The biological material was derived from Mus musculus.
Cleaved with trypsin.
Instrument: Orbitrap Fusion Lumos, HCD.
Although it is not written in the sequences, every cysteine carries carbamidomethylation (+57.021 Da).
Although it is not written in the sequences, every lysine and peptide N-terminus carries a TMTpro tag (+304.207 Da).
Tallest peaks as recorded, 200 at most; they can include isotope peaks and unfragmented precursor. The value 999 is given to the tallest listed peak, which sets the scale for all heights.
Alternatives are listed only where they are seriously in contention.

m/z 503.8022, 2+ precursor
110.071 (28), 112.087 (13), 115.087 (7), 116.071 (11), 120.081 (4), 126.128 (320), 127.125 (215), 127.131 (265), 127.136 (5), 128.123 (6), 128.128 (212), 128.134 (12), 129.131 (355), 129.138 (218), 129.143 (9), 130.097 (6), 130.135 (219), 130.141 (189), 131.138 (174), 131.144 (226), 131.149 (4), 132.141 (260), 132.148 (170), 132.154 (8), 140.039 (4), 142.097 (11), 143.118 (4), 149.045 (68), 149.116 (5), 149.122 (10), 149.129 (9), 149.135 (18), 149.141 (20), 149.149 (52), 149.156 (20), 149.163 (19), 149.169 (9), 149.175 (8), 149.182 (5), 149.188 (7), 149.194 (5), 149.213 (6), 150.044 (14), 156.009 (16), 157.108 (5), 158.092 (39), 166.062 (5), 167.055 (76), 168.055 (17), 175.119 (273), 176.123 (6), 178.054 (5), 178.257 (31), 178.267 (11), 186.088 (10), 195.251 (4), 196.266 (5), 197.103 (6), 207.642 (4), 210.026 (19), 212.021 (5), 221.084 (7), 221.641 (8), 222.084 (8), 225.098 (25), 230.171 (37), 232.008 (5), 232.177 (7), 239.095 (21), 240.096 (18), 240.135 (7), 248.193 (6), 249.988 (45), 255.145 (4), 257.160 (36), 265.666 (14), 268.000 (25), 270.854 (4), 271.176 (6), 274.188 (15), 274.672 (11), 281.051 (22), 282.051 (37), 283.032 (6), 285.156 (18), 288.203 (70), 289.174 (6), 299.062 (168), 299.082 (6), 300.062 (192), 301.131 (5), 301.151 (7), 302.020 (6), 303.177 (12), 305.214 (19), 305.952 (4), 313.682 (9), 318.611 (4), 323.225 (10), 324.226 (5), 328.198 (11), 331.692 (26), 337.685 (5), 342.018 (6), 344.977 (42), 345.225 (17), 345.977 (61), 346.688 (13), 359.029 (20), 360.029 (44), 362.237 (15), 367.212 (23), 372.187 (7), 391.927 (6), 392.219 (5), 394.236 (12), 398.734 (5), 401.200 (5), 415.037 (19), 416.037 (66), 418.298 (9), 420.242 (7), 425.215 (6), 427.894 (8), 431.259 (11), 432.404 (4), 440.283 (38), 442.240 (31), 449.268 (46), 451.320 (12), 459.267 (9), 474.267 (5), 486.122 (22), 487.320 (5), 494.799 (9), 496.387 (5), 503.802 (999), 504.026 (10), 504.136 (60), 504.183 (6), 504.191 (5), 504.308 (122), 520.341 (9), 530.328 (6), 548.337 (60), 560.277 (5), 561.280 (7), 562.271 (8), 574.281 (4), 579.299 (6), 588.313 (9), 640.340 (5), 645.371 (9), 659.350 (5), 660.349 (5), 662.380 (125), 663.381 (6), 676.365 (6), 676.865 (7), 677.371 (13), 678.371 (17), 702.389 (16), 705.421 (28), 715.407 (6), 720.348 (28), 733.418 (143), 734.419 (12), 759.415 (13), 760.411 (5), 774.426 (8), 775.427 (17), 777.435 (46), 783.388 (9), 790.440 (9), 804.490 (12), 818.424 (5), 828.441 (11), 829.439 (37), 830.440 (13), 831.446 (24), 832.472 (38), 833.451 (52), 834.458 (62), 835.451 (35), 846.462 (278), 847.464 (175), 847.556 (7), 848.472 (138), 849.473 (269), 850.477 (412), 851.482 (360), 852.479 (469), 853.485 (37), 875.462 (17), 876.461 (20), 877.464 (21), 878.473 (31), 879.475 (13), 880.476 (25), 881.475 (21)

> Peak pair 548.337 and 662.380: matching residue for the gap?
It works out to 114.043, which fits asparagine (N) (residue mass 114.043).

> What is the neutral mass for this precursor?
1005.590 Da, which is the difference m/z − 1.00728 multiplied by 2.

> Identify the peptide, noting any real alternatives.
- GSVNAVR: 0.99

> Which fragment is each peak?
| m/z | ion |
|---|---|
| 112.087 | imm R-NH3 |
| 126.128 | reporter ion |
| 127.125 | reporter ion |
| 127.131 | reporter ion |
| 127.136 | reporter ion |
| 128.123 | reporter ion |
| 128.128 | reporter ion |
| 128.134 | reporter ion |
| 129.131 | reporter ion |
| 129.138 | reporter ion |
| 129.143 | reporter ion |
| 130.135 | reporter ion |
| 130.141 | reporter ion |
| 131.138 | reporter ion |
| 131.144 | reporter ion |
| 131.149 | reporter ion |
| 132.141 | reporter ion |
| 132.148 | reporter ion |
| 132.154 | reporter ion |
| 157.108 | y1-H2O |
| 158.092 | y1-NH3 |
| 175.119 | y1 |
| 176.123 | y1 iso1 |
| 257.160 | y2-NH3 |
| 274.188 | y2 |
| 305.214 | cleaved tag |
| 328.198 | y3-NH3 |
| 345.225 | y3 |
| 362.237 | b1 |
| 431.259 | b2-H2O |
| 442.240 | y4-NH3 |
| 449.268 | b2 |
| 459.267 | y4 |
| 494.799 | prec-H2O++ |
| 503.802 | prec++ |
| 520.341 | a3 |
| 530.328 | b3-H2O |
| 548.337 | b3 |
| 645.371 | y6 |
| 662.380 | b4 |
| 663.381 | b4 iso1 |
| 705.421 | a5 |
| 715.407 | b5-H2O |
| 733.418 | b5 |
| 734.419 | b5 iso1 |

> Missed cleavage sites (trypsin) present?
There are none.

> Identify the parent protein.
Mitochondrial import inner membrane translocase subunit Tim17-B (Timm17b, Q9Z0V7), residues 50 to 56.